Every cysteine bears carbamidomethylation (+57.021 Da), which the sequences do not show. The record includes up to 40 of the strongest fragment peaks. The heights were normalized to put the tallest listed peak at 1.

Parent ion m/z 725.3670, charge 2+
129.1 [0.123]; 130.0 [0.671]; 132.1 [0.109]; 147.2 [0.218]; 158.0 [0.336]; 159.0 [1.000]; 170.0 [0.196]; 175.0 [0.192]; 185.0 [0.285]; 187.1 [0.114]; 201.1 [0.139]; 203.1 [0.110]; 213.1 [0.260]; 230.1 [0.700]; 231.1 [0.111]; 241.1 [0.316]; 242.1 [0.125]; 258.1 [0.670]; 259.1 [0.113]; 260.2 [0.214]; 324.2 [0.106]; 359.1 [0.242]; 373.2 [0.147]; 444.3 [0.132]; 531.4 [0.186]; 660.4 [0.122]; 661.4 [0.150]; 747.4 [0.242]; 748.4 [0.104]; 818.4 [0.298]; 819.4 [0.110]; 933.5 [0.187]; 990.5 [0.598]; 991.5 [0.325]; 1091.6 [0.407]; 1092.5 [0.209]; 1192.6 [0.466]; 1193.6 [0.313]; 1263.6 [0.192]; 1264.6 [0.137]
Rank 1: WATTGDASESALLK (very strong, 99%)
Modifications: none
Elemental formula: C63H100N16O23
Calculated monoisotopic mass: 1448.7147 Da
Backbone bonds with an ion: 13 of 13
Protein match: Sodium/potassium-transporting ATPase subunit alpha (ATP1A4, A0A344X2S4)
Fragment ions: 129.1 -> y1-H2O; 147.2 -> y1; 230.1 -> a2; 258.1 -> b2; 260.2 -> y2; 359.1 -> b3; 373.2 -> y3; 444.3 -> y4; 531.4 -> y5; 660.4 -> y6; 747.4 -> y7; 748.4 -> y7 iso1; 818.4 -> y8; 819.4 -> y8 iso1; 933.5 -> y9; 990.5 -> y10; 991.5 -> y10 iso1; 1091.6 -> y11; 1092.5 -> y11 iso1; 1192.6 -> y12; 1193.6 -> y12 iso1; 1263.6 -> y13; 1264.6 -> y13 iso1

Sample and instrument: The sample was sourced from Sus scrofa domesticus. Recorded for this sample: strain: Yorkshire; material: seminal plasma extracellular vesicles; extract: ultracentrifugation-isolated vesicles, urea lysis, FASP trypsin digest. The proteins underwent trypsin digestion. Instrument = Orbitrap Fusion; fragmentation = HCD. Fragments were measured at unit resolution, so match them within 0.5 m/z.